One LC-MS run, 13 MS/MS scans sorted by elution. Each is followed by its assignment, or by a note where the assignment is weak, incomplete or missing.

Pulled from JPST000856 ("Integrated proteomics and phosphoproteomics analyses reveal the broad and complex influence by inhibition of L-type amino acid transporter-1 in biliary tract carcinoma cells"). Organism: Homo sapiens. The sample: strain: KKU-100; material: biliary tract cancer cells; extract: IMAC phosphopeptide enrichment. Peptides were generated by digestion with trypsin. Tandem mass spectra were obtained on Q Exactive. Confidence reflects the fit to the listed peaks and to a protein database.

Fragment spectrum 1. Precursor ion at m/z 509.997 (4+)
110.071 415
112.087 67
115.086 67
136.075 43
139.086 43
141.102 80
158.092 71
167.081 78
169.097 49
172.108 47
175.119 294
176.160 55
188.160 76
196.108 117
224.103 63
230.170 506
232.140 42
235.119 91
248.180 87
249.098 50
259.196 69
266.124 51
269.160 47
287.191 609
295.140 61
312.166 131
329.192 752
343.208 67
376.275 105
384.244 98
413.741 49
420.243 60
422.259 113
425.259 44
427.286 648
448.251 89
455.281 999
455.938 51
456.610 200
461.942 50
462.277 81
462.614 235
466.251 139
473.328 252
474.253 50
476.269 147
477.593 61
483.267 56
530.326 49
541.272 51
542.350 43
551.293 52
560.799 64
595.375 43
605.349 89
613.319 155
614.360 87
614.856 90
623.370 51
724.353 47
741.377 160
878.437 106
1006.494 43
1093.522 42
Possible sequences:
1. (+229.16)-GPAPAGS(+79.97)PSQHQFHPGR | high, 95%
Measured neutral mass: 2035.959 Da
Order not fixed by the main ion series: P4-A5, G6-P8
Fragment assignments:
| m/z | ion |
|---|---|
| 175.12 | y1+ |
| 232.14 | y2+ |
| 329.19 | y3+ |
| 466.25 | y4+ |
| 613.32 | y5+ |
| 741.38 | y6+ |
| 878.44 | y7+ |
| 1006.49 | y8+ |
| 1093.52 | y9+ |
| 287.19 | b1+ |
| 384.24 | b2+ |
| 455.28 | b3+ |
| 623.37 | b5+ |
| 158.09 | y1-NH3+ |
| 312.17 | y3-NH3+ |
| 724.35 | y6-NH3+ |
| 259.20 | a1+ |
| 427.29 | a3+ |
| 595.38 | a5+ |
| 141.10 | internal-PA-CO |
| 169.10 | internal-PA |
| 235.12 | internal-HP |
| 266.12 | internal-QH |
| 110.07 | H immonium |
| 112.09 | R-NH3 immonium |
| 230.17 | intact tag |

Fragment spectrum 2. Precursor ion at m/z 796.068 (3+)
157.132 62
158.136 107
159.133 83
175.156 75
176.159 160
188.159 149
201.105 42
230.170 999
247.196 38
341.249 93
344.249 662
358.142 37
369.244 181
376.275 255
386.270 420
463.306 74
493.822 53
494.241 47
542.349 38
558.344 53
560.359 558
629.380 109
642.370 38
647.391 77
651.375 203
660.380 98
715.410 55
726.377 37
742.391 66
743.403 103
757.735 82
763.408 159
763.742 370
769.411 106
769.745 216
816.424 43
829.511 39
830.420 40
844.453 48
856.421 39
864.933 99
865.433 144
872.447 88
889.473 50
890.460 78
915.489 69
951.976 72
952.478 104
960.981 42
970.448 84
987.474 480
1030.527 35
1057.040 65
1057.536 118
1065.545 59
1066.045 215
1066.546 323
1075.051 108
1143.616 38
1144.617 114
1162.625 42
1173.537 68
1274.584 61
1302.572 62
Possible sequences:
1. (+229.16)-RPMEEDGEEK(+229.16)S(+79.97)PSK(+229.16) | very high, 99%
Measured neutral mass: 2385.182 Da
Order not fixed by the main ion series: P2-E4, G7-E8
Fragment assignments:
| m/z | ion |
|---|---|
| 376.28 | y1+ |
| 463.31 | y2+ |
| 560.36 | y3+ |
| 386.27 | b1+ |
| 743.40 | b4+ |
| 872.45 | b5+ |
| 987.47 | b6+ |
| 494.24 | b6++ |
| 1173.54 | b8+ |
| 1302.57 | b9+ |
| 830.42 | b10++ |
| 542.35 | y3-H2O+ |
| 629.38 | y4-H3PO4+ |
| 493.82 | y5-H3PO4++ |
| 558.34 | y6-H3PO4++ |
| 651.38 | y8-H3PO4++ |
| 951.98 | y13-H3PO4++ |
| 726.38 | b4-NH3+ |
| 970.45 | b6-NH3+ |
| 864.93 | b11-H3PO4++ |
| 715.41 | a4+ |
| 844.45 | a5+ |
| 1274.58 | a9+ |
| 763.41 | prec-H3PO4+++ |
| 358.14 | internal-PME |
| 230.17 | intact tag |
| 763.74 | prec-H3PO4+++ isotope |
| 865.43 | b11-H3PO4++ isotope |
| 952.48 | y13-H3PO4++ isotope |

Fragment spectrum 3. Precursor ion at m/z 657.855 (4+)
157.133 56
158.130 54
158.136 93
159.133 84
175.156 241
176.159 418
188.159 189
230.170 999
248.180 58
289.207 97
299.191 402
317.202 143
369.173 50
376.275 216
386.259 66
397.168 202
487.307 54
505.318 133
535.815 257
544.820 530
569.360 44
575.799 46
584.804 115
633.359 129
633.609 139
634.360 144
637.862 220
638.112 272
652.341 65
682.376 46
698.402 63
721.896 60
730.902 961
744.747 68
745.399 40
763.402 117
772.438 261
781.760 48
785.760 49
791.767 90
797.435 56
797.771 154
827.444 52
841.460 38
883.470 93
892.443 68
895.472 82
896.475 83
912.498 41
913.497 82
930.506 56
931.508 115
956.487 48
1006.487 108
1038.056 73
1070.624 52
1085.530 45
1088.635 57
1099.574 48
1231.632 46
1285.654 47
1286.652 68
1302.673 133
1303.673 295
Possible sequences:
1. (+229.16)-S(+79.97)PTK(+229.16)TDPK(+229.16)NEEEEK(+229.16) | high, 90%
Measured neutral mass: 2627.391 Da
Order not fixed by the main ion series: P2-D6
Fragment assignments:
| m/z | ion |
|---|---|
| 376.28 | y1+ |
| 505.32 | y2+ |
| 634.36 | y3+ |
| 763.40 | y4+ |
| 892.44 | y5+ |
| 1006.49 | y6+ |
| 682.38 | y7++ |
| 730.90 | y8++ |
| 744.75 | y13+++ |
| 397.17 | b1+ |
| 584.80 | b6++ |
| 487.31 | y2-H2O+ |
| 745.40 | y4-H2O+ |
| 721.90 | y8-H2O++ |
| 1070.62 | b6-H3PO4+ |
| 535.82 | b6-H3PO4++ |
| 575.80 | b6-H2O++ |
| 369.17 | a1+ |
| 633.36 | prec-H3PO4++++ |
| 569.36 | internal-PK(+229.16)N |
| 698.40 | internal-PK(+229.16)NE |
| 772.44 | internal-PTK(+229.16)TD |
| 827.44 | internal-PK(+229.16)NEE |
| 956.49 | internal-PK(+229.16)NEEE |
| 230.17 | intact tag |
| 633.61 | prec-H3PO4++++ isotope |

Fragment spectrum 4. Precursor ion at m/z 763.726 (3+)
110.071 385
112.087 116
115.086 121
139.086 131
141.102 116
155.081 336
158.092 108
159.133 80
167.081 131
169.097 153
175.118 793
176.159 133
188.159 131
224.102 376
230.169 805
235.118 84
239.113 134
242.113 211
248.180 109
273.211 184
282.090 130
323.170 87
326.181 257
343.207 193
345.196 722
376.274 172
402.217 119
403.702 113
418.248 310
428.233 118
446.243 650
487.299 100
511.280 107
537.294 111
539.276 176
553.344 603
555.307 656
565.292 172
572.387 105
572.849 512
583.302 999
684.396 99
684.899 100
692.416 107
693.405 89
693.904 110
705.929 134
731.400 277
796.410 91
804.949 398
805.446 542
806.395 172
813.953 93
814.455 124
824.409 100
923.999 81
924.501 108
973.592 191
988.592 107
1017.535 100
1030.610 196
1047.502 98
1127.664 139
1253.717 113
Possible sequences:
1. (+229.16)-DTHPGSPGS(+79.97)PGPALRPLPAR | moderate, 65%
2. (+229.16)-DTHPGS(+79.97)PGSPGPALRPLPAR | very low, 25%
Too few site-determining ions to place the modification firmly.
Measured neutral mass: 2288.156 Da
Fragment assignments for the first candidate:
| m/z | ion |
|---|---|
| 175.12 | y1+ |
| 343.21 | y3+ |
| 553.34 | y5+ |
| 572.85 | y11++ |
| 345.20 | b1+ |
| 446.24 | b2+ |
| 583.30 | b3+ |
| 824.41 | b6+ |
| 158.09 | y1-NH3+ |
| 326.18 | y3-NH3+ |
| 692.42 | y6-NH3+ |
| 973.59 | y9-NH3+ |
| 487.30 | y9-NH3++ |
| 1030.61 | y10-NH3+ |
| 1127.66 | y11-NH3+ |
| 684.40 | y14-H3PO4++ |
| 796.41 | y16-H2O++ |
| 804.95 | y17-H3PO4++ |
| 924.00 | y19-H3PO4++ |
| 428.23 | b2-H2O+ |
| 565.29 | b3-H2O+ |
| 806.40 | b6-H2O+ |
| 403.70 | b6-H2O++ |
| 1047.50 | b9-H3PO4+ |
| 418.25 | a2+ |
| 555.31 | a3+ |
| 141.10 | internal-PA-CO |
| 155.08 | internal-PG |
| 169.10 | internal-PA |
| 224.10 | internal-PGS-H2O |
| 235.12 | internal-HP |
| 239.11 | internal-TH |
| 242.11 | internal-PGS |
| 323.17 | internal-PGPA |
| 110.07 | H immonium |
| 112.09 | R-NH3 immonium |
| 230.17 | intact tag |
| 684.90 | y14-H3PO4++ isotope |
| 805.45 | y17-H3PO4++ isotope |
| 924.50 | y19-H3PO4++ isotope |

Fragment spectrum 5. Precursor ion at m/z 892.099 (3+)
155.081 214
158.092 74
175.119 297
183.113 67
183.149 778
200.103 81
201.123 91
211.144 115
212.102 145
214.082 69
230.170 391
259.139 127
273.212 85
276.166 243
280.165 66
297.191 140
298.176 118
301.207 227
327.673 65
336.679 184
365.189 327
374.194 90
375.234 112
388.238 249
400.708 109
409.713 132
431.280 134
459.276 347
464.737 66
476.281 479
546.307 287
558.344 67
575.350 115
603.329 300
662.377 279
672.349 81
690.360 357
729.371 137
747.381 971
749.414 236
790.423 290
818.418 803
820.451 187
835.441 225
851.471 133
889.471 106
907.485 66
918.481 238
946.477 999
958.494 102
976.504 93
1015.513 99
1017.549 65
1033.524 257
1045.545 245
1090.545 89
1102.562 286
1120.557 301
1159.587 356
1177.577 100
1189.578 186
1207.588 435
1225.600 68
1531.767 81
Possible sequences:
1. (+229.16)-ASASGSGAQVGGPISSGS(+79.97)SASSVTVTR | low, 60%
2. (+229.16)-ASASGSGAQVGGPISSGSS(+79.97)ASSVTVTR | very low, 35%
Too few site-determining ions to place the modification firmly.
Measured neutral mass: 2673.275 Da
Fragment assignments for the first candidate:
| m/z | ion |
|---|---|
| 175.12 | y1+ |
| 276.17 | y2+ |
| 375.23 | y3+ |
| 476.28 | y4+ |
| 575.35 | y5+ |
| 662.38 | y6+ |
| 749.41 | y7+ |
| 820.45 | y8+ |
| 907.49 | y9+ |
| 301.21 | b1+ |
| 388.24 | b2+ |
| 459.28 | b3+ |
| 546.31 | b4+ |
| 603.33 | b5+ |
| 690.36 | b6+ |
| 747.38 | b7+ |
| 818.42 | b8+ |
| 946.48 | b9+ |
| 1045.55 | b10+ |
| 1102.56 | b11+ |
| 1159.59 | b12+ |
| 158.09 | y1-NH3+ |
| 259.14 | y2-NH3+ |
| 889.47 | y9-H2O+ |
| 976.50 | y10-H3PO4+ |
| 1033.52 | y11-H3PO4+ |
| 1120.56 | y12-H3PO4+ |
| 1207.59 | y13-H3PO4+ |
| 1531.77 | y17-H3PO4+ |
| 672.35 | b6-H2O+ |
| 729.37 | b7-H2O+ |
| 273.21 | a1+ |
| 431.28 | a3+ |
| 790.42 | a8+ |
| 918.48 | a9+ |
| 1017.55 | a10+ |
| 155.08 | internal-GP |
| 183.11 | internal-IS-H2O |
| 183.15 | internal-PI-CO |
| 200.10 | internal-AQ |
| 201.12 | internal-IS |
| 211.14 | internal-PI |
| 212.10 | internal-GGP |
| 280.17 | internal-PIS-H2O |
| 298.18 | internal-PIS |
| 230.17 | intact tag |

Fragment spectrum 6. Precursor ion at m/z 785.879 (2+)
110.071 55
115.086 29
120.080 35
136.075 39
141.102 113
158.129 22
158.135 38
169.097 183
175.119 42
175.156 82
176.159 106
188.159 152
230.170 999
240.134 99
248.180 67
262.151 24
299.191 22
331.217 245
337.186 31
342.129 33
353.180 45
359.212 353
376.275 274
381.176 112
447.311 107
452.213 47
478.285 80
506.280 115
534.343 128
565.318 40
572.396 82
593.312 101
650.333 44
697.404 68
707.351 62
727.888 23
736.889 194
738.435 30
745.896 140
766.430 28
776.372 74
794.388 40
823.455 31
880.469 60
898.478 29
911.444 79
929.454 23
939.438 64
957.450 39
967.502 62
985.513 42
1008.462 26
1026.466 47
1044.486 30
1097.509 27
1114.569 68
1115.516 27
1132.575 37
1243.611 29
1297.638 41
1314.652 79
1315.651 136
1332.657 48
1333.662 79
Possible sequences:
1. (+229.16)-EFSGGS(+79.97)YSAK(+229.16) | high, 95%
Measured neutral mass: 1569.743 Da
Order not fixed by the main ion series: none
Fragment assignments:
| m/z | ion |
|---|---|
| 376.28 | y1+ |
| 447.31 | y2+ |
| 534.34 | y3+ |
| 697.40 | y4+ |
| 359.21 | b1+ |
| 506.28 | b2+ |
| 593.31 | b3+ |
| 650.33 | b4+ |
| 707.35 | b5+ |
| 766.43 | y5-H3PO4+ |
| 823.46 | y6-H3PO4+ |
| 452.21 | y6-H2O++ |
| 880.47 | y7-H3PO4+ |
| 967.50 | y8-H3PO4+ |
| 1114.57 | y9-H3PO4+ |
| 776.37 | b6-H3PO4+ |
| 939.44 | b7-H3PO4+ |
| 1026.47 | b8-H3PO4+ |
| 1097.51 | b9-H3PO4+ |
| 331.22 | a1+ |
| 478.29 | a2+ |
| 565.32 | a3+ |
| 736.89 | prec-H3PO4++ |
| 120.08 | F immonium |
| 136.08 | Y immonium |
| 230.17 | intact tag |

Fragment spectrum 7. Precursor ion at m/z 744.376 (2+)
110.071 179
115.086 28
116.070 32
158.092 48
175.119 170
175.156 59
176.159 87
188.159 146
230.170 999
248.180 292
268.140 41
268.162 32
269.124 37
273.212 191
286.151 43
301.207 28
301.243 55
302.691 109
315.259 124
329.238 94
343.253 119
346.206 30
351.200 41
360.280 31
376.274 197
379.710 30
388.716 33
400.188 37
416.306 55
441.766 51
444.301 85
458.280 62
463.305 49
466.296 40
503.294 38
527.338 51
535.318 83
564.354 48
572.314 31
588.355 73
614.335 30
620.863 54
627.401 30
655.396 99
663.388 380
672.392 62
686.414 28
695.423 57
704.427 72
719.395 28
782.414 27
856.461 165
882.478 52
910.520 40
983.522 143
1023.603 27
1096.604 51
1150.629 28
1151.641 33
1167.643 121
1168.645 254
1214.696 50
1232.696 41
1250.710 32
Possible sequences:
1. (+229.16)-LTM(+15.99)QVS(+79.97)SLQR | high, 85%
2. something unlisted | very low, 15%
Measured neutral mass: 1486.737 Da
Order not fixed by the main ion series: M3-Q4, V5-S6, S7-Q9
Fragment assignments:
| m/z | ion |
|---|---|
| 175.12 | y1+ |
| 503.29 | y4+ |
| 343.25 | b1+ |
| 444.30 | b2+ |
| 719.40 | b4+ |
| 158.09 | y1-NH3+ |
| 286.15 | y2-NH3+ |
| 572.31 | y5-H3PO4+ |
| 527.34 | b3-CH4SO+ |
| 655.40 | b4-CH4SO+ |
| 315.26 | a1+ |
| 416.31 | a2+ |
| 230.17 | intact tag |

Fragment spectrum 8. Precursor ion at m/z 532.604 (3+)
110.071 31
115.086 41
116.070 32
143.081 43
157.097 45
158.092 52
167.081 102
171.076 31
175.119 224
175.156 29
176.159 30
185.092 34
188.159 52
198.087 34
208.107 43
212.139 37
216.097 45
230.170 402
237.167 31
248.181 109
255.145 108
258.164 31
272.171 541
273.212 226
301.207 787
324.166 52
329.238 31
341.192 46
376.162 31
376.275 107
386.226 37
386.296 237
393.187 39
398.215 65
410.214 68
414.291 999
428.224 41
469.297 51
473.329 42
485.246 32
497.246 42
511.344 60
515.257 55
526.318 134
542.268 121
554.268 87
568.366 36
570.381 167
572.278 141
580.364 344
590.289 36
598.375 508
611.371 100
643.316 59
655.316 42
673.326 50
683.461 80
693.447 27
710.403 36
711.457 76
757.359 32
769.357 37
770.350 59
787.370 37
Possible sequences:
1. (+229.16)-ALPSLNTGSSS(+79.97)PR | high, 95%
Measured neutral mass: 1594.790 Da
Order not fixed by the main ion series: N6-S11
Fragment assignments:
| m/z | ion |
|---|---|
| 175.12 | y1+ |
| 272.17 | y2+ |
| 301.21 | b1+ |
| 414.29 | b2+ |
| 511.34 | b3+ |
| 598.38 | b4+ |
| 711.46 | b5+ |
| 158.09 | y1-NH3+ |
| 255.15 | y2-NH3+ |
| 341.19 | y3-H3PO4+ |
| 428.22 | y4-H3PO4+ |
| 515.26 | y5-H3PO4+ |
| 572.28 | y6-H3PO4+ |
| 673.33 | y7-H3PO4+ |
| 787.37 | y8-H3PO4+ |
| 580.36 | b4-H2O+ |
| 693.45 | b5-H2O+ |
| 273.21 | a1+ |
| 386.30 | a2+ |
| 570.38 | a4+ |
| 683.46 | a5+ |
| 157.10 | internal-PS-CO |
| 167.08 | internal-PS-H2O |
| 185.09 | internal-PS |
| 198.09 | internal-NT-H2O |
| 216.10 | internal-NT |
| 230.17 | intact tag |

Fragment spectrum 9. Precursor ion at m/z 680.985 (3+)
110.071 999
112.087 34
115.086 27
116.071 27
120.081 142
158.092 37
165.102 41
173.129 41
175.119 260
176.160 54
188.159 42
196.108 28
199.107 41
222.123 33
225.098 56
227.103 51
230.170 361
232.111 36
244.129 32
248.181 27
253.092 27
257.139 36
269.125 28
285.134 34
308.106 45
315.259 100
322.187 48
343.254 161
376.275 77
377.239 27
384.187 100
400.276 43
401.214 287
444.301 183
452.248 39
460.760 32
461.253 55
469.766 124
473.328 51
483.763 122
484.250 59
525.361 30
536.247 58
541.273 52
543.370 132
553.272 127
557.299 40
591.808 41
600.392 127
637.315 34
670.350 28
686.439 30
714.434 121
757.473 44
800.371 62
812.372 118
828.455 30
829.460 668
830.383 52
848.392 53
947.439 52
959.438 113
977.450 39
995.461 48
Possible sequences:
1. (+229.16)-ITVGNDHFC(+57.02)VST(+79.97)PER | high, 95%
Measured neutral mass: 2039.933 Da
Order not fixed by the main ion series: V10-T12, P13-E14
Fragment assignments:
| m/z | ion |
|---|---|
| 175.12 | y1+ |
| 401.21 | y3+ |
| 343.25 | b1+ |
| 444.30 | b2+ |
| 543.37 | b3+ |
| 600.39 | b4+ |
| 714.43 | b5+ |
| 829.46 | b6+ |
| 483.76 | b7++ |
| 557.30 | b8++ |
| 637.32 | b9++ |
| 158.09 | y1-NH3+ |
| 384.19 | y3-NH3+ |
| 484.25 | y4-H3PO4+ |
| 670.35 | y6-H3PO4+ |
| 830.38 | y7-H3PO4+ |
| 977.45 | y8-H3PO4+ |
| 525.36 | b3-H2O+ |
| 315.26 | a1+ |
| 686.44 | a5+ |
| 199.11 | internal-PE-CO |
| 225.10 | internal-DH-CO |
| 227.10 | internal-PE |
| 253.09 | internal-DH |
| 257.14 | internal-HF-CO |
| 285.13 | internal-HF |
| 308.11 | internal-FC(+57.02) |
| 110.07 | H immonium |
| 112.09 | R-NH3 immonium |
| 120.08 | F immonium |
| 230.17 | intact tag |

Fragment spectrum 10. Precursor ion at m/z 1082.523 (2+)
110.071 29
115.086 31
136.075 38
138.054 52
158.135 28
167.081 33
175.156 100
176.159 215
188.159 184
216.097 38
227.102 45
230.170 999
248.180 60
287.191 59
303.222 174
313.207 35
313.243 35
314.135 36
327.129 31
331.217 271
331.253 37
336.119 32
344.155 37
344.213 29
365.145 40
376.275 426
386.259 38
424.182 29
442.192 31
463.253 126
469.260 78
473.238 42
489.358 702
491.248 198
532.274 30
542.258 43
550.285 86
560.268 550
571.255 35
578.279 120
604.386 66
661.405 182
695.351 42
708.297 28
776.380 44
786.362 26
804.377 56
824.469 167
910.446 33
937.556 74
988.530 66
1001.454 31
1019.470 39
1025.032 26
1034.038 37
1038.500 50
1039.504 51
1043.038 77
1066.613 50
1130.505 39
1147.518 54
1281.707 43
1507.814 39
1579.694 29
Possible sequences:
1. (+229.16)-TC(+57.02)SPES(+79.97)QQIYGDIK(+229.16) | high, 90%
2. (+229.16)-TC(+57.02)S(+79.97)PESQQIYGDIK(+229.16) | very low, 5%
Too few site-determining ions to place the modification firmly.
Measured neutral mass: 2163.031 Da
Order not fixed by the main ion series: P4-E5, S6-Q8
Fragment assignments for the first candidate:
| m/z | ion |
|---|---|
| 376.28 | y1+ |
| 489.36 | y2+ |
| 604.39 | y3+ |
| 661.41 | y4+ |
| 824.47 | y5+ |
| 937.56 | y6+ |
| 331.22 | b1+ |
| 491.25 | b2+ |
| 578.28 | b3+ |
| 804.38 | b5+ |
| 473.24 | b2-H2O+ |
| 560.27 | b3-H2O+ |
| 786.36 | b5-H2O+ |
| 1001.45 | b7-H3PO4+ |
| 303.22 | a1+ |
| 463.25 | a2+ |
| 550.29 | a3+ |
| 776.38 | a5+ |
| 227.10 | internal-PE |
| 314.14 | internal-SPE |
| 336.12 | internal-YGD |
| 136.08 | Y immonium |
| 230.17 | intact tag |

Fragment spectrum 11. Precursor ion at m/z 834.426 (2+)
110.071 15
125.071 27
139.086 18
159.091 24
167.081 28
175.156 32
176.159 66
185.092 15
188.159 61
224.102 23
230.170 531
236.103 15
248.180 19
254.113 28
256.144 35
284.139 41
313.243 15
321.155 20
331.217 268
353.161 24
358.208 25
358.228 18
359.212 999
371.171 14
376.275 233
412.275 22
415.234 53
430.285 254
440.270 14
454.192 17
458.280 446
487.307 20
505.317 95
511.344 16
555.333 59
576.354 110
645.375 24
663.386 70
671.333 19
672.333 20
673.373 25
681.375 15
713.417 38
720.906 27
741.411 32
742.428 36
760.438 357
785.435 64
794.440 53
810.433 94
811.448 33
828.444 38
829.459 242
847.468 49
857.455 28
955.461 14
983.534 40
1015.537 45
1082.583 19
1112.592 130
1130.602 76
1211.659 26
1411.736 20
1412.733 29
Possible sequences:
1. (+229.16)-EVPWS(+79.97)PSAEK(+229.16) | very high, 99%
Measured neutral mass: 1666.837 Da
Order not fixed by the main ion series: none
Fragment assignments:
| m/z | ion |
|---|---|
| 376.28 | y1+ |
| 505.32 | y2+ |
| 576.35 | y3+ |
| 663.39 | y4+ |
| 760.44 | y5+ |
| 359.21 | b1+ |
| 458.28 | b2+ |
| 555.33 | b3+ |
| 741.41 | b4+ |
| 487.31 | y2-H2O+ |
| 645.38 | y4-H2O+ |
| 742.43 | y5-H2O+ |
| 829.46 | y6-H3PO4+ |
| 415.23 | y6-H3PO4++ |
| 1015.54 | y7-H3PO4+ |
| 1112.59 | y8-H3PO4+ |
| 1211.66 | y9-H3PO4+ |
| 440.27 | b2-H2O+ |
| 810.43 | b5-H3PO4+ |
| 331.22 | a1+ |
| 430.29 | a2+ |
| 713.42 | a4+ |
| 785.44 | prec-H3PO4++ |
| 167.08 | internal-PS-H2O |
| 185.09 | internal-PS |
| 256.14 | internal-PW-CO |
| 284.14 | internal-PW |
| 159.09 | W immonium |
| 230.17 | intact tag |

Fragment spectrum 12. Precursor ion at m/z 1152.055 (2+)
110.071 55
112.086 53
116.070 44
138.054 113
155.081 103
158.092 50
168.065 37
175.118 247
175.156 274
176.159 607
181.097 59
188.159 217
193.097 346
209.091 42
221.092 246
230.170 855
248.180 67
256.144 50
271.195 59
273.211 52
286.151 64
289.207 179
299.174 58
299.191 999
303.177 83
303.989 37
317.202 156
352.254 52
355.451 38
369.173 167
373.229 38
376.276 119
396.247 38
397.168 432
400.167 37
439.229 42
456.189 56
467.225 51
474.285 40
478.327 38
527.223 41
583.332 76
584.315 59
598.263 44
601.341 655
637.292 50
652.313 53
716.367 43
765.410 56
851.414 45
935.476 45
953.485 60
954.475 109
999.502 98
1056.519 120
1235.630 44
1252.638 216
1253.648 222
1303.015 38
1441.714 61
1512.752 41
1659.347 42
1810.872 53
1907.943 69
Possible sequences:
1. (+229.16)-S(+79.97)PPGSGASTPVGPWDQAVQR | high, 90%
2. (+229.16)-SPPGS(+79.97)GASTPVGPWDQAVQR | very low, 10%
Too few site-determining ions to place the modification firmly.
Measured neutral mass: 2302.095 Da
Order not fixed by the main ion series: P2-T9, P10-V11, P13-W14, Q16-V18
Fragment assignments for the first candidate:
| m/z | ion |
|---|---|
| 175.12 | y1+ |
| 303.18 | y2+ |
| 601.34 | y5+ |
| 716.37 | y6+ |
| 999.50 | y8+ |
| 1056.52 | y9+ |
| 1252.64 | y11+ |
| 397.17 | b1+ |
| 158.09 | y1-NH3+ |
| 286.15 | y2-NH3+ |
| 584.32 | y5-NH3+ |
| 396.25 | b2-H3PO4+ |
| 765.41 | b7-H3PO4+ |
| 953.49 | b9-H3PO4+ |
| 369.17 | a1+ |
| 456.19 | internal-GPWD |
| 467.23 | internal-PPGSGA |
| 527.22 | internal-PWDQ |
| 598.26 | internal-PWDQA |
| 112.09 | R-NH3 immonium |
| 230.17 | intact tag |
| 1253.65 | y11+ isotope |

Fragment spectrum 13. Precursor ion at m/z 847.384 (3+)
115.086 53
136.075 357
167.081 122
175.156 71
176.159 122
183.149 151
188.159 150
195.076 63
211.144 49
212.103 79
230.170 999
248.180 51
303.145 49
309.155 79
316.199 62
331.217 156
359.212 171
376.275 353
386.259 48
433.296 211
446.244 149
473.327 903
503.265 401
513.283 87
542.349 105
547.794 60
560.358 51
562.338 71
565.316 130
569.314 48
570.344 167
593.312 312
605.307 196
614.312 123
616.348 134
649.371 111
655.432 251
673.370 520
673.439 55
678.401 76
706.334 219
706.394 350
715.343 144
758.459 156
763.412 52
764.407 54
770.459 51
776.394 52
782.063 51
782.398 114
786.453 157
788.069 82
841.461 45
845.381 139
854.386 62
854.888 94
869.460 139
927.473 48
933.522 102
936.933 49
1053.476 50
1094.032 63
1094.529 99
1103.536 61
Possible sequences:
1. (+229.16)-ESFLYRS(+79.97)DSDYDLS(+79.97)PK(+229.16) | high, 85%
2. (+229.16)-ESFLYRSDS(+79.97)DYDLS(+79.97)PK(+229.16) | very low, 15%
Too few site-determining ions to place the modification firmly.
Measured neutral mass: 2539.130 Da
Order not fixed by the main ion series: S7-S14
Fragment assignments for the first candidate:
| m/z | ion |
|---|---|
| 376.28 | y1+ |
| 473.33 | y2+ |
| 359.21 | b1+ |
| 446.24 | b2+ |
| 593.31 | b3+ |
| 706.39 | b4+ |
| 869.46 | b5+ |
| 513.28 | b6++ |
| 542.35 | y3-H3PO4+ |
| 655.43 | y4-H3PO4+ |
| 770.46 | y5-H3PO4+ |
| 933.52 | y6-H3PO4+ |
| 547.79 | b7-H3PO4++ |
| 605.31 | b8-H3PO4++ |
| 706.33 | b10-H3PO4++ |
| 845.38 | b12-H3PO4++ |
| 331.22 | a1+ |
| 565.32 | a3+ |
| 678.40 | a4+ |
| 841.46 | a5+ |
| 136.08 | Y immonium |
| 230.17 | intact tag |